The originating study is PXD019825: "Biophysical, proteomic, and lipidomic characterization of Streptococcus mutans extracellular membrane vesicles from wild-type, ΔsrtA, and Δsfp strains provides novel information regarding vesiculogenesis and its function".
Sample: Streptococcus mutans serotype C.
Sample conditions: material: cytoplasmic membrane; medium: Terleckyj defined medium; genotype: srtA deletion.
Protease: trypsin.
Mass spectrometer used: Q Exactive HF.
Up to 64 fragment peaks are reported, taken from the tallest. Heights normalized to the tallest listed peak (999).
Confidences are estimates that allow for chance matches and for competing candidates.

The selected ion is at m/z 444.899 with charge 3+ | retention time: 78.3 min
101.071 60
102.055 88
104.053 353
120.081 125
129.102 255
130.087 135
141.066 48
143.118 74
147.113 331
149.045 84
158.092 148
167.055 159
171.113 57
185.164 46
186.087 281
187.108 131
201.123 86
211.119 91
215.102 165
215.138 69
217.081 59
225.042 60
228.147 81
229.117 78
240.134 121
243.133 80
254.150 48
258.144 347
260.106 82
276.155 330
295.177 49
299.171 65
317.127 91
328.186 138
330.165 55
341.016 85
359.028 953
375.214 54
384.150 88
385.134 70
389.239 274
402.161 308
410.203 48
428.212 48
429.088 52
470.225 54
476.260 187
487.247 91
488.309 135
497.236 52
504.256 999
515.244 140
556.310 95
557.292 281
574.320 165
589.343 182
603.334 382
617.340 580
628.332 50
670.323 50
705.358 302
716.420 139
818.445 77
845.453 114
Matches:
1. NATDILMQGLEK	secure
PTMs: none
Monoisotopic mass: 1331.6755 Da
Matched intensity: 44%
Bonds covered: 8 of 11
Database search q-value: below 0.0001
Organism: Streptococcus mutans
Stretches of unproven order: N1-A2, T3-D4, Q8-G9
Peak annotations: 101.07 is Imm-Q | 102.06 is Imm-E | 104.05 is Imm-M | 129.10 is y1-H2O | 130.09 is y1-NH3 | 147.11 is y1 | 158.09 is a2 | 186.09 is b2 | 258.14 is y2-H2O | 276.16 is y2 | 299.17 is QGL internal | 317.13 is MQG internal | 330.17 is TDI internal | 384.15 is b4-H2O | 385.13 is b4-NH3 | 389.24 is y3 | 402.16 is b4 | 428.21 is QGLE internal | 487.25 is a5 | 497.24 is b5-H2O | 515.24 is b5 | 556.31 is y5-H2O | 557.29 is y5-NH3 | 574.32 is y5 | 628.33 is b6 | 705.36 is y6 | 818.45 is y7
Probably co-isolated: ARFEILDVIEK (3+), giving 228.15 is b2 | 375.21 is b3 | 488.31 is y4 | 504.26 is b4 | 603.33 is y5 | 617.34 is b5 | 716.42 is y6 | 845.45 is b7